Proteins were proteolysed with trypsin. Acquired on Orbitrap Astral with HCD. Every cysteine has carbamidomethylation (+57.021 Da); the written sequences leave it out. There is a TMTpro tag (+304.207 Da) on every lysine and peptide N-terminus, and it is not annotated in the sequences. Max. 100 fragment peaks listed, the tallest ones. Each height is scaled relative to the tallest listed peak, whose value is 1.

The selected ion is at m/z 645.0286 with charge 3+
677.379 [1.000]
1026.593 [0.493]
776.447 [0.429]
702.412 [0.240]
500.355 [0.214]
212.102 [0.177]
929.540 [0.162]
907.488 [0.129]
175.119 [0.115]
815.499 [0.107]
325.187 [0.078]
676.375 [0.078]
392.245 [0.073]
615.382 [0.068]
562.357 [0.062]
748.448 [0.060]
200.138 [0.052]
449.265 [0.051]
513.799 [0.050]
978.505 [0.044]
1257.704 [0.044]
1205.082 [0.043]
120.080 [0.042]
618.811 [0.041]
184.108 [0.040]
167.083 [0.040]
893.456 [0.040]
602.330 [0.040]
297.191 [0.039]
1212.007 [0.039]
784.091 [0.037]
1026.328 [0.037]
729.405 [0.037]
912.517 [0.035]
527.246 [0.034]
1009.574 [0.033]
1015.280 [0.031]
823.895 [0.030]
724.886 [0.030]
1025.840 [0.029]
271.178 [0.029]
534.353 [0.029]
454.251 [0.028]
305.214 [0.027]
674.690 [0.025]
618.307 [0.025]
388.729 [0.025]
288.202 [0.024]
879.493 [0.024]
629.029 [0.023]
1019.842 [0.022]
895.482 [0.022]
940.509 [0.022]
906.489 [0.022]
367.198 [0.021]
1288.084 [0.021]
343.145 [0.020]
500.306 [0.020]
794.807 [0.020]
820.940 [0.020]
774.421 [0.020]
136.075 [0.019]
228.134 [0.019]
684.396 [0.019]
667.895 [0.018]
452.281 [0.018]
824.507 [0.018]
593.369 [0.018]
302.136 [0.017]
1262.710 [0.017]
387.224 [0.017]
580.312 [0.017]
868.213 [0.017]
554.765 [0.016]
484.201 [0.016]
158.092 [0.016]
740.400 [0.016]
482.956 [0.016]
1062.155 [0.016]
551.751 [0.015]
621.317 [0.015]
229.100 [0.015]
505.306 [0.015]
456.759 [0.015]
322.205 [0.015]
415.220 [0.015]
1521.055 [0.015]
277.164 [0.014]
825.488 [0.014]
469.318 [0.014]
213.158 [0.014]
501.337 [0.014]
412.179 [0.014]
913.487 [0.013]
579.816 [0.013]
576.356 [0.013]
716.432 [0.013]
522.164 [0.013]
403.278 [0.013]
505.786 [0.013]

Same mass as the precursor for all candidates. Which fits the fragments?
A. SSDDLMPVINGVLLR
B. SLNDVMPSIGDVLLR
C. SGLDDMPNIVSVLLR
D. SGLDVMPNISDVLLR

(D)

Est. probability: 99%
What each peak is: b(4) = 677.379; y(9) = 1026.593; b(5) = 776.447; y(6) = 702.412; y(4) = 500.355; internal-PN = 212.102; y(8) = 929.540; b(6) = 907.488; y(1) = 175.119; y(7) = 815.499; internal-PNI = 325.187; b(1) = 392.245; y(5) = 615.382; b(3) = 562.357; a(5) = 748.448; internal-NI-CO = 200.138; b(2) = 449.265; y(9)^2 = 513.799; internal-PN-CO = 184.108; y(8)-NH3 = 912.517; internal-PNISD = 527.246; y(9)-NH3 = 1009.574; y(2)-NH3 = 271.178; a(3) = 534.353; tag ion = 305.214; y(2) = 288.202; a(6) = 879.493; internal-MPN = 343.145; internal-NI = 228.134; y(6)-H2O = 684.396; internal-SDV = 302.136; y(1)-NH3 = 158.092; internal-MP = 229.100; y(8)-NH3^2 = 456.759; internal-ISDV = 415.220; internal-VL = 213.158